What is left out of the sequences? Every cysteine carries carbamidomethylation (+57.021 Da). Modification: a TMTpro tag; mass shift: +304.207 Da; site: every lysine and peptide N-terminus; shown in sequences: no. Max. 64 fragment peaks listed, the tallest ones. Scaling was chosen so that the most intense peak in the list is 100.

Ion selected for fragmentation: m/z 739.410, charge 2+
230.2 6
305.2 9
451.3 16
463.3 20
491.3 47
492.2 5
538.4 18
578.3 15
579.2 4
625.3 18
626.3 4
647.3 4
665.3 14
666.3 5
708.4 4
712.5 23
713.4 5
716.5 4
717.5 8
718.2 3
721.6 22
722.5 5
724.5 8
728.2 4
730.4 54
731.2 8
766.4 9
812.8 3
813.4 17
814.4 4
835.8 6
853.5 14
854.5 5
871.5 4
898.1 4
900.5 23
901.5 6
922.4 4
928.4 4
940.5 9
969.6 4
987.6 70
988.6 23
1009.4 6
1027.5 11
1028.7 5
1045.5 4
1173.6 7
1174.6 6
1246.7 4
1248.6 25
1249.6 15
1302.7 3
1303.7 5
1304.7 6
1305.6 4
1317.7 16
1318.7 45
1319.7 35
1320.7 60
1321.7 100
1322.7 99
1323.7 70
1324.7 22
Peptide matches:
1. WSSTSSSK: 99%
Mods: only the fixed ones; Matched intensity: 42%; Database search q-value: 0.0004; Protein's organism: Homo sapiens; Observed mass: 1476.805 Da; Order taken from the database: none
Explained peaks: 451.3: y1, 463.3: a1, 491.3: b1, 492.2: b1 M+1, 538.4: y2, 578.3: b2, 579.2: b2 M+1, 625.3: y3, 626.3: y3 M+1, 647.3: b3-H2O, 665.3: b3, 666.3: b3 M+1, 712.5: y4, 713.4: y4 M+1, 730.4: prec-H2O²⁺, 766.4: b4, 813.4: y5, 814.4: y5 M+1, 853.5: b5, 854.5: b5 M+1, 900.5: y6, 901.5: y6 M+1, 922.4: b6-H2O, 940.5: b6, 969.6: y7-H2O, 987.6: y7, 988.6: y7 M+1, 1009.4: b7-H2O, 1027.5: b7, 1028.7: b7 M+1

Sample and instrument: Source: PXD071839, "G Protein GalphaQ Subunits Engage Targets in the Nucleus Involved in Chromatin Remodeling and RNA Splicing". Organism: Homo sapiens. Peptides were produced with trypsin as the protease. The spectra come from Orbitrap Fusion, and fragmentation was by CID. Fragment m/z values are accurate only to about 0.5.